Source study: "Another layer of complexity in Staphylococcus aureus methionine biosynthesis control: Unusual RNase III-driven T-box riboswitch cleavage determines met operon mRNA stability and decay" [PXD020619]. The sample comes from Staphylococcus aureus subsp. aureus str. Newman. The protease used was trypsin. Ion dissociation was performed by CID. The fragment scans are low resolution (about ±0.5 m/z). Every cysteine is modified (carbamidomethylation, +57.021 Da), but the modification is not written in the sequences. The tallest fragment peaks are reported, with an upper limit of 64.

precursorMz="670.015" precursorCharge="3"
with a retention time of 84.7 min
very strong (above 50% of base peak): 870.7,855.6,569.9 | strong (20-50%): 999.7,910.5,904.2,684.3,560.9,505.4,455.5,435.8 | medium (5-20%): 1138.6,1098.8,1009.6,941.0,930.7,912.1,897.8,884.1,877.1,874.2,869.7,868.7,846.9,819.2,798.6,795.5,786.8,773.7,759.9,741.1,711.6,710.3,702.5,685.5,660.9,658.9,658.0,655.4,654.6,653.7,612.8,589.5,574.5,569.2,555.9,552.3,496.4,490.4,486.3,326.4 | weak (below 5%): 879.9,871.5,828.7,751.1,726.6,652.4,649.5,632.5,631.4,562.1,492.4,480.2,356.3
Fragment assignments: y8+ (870.7); b10++ (569.9); y8++ (435.8); b6+ (684.3); b10-H2O++ (560.9); y9+ (999.7); b9++ (505.4); b8+ (910.5); b10+ (1138.6); y10+ (1098.8); b4+ (486.3); y6+ (702.5); b15++ (795.5); b9+ (1009.6); y4+ (490.4); y7+ (773.7); b9-H2O++ (496.4); y5+ (589.5); b14++ (759.9); b13++ (710.3); b16++ (877.1); y8+ isotope (871.5)
Likeliest peptide: NHSFPTPEVEPAIVAYTK[+8.0142]
Certainty: confident
Other possibilities: none found
PTMs: a heavy SILAC label on K18; Theoretical neutral mass: 2007.0193 Da; Matched intensity: 52%; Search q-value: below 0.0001; Source protein: D-alanine aminotransferase (dat, P63511); Location: 100-117; Measured neutral mass: 2007.023 Da; Order taken from the database: N1-F4, P5-T6, P7-E8, T17-K18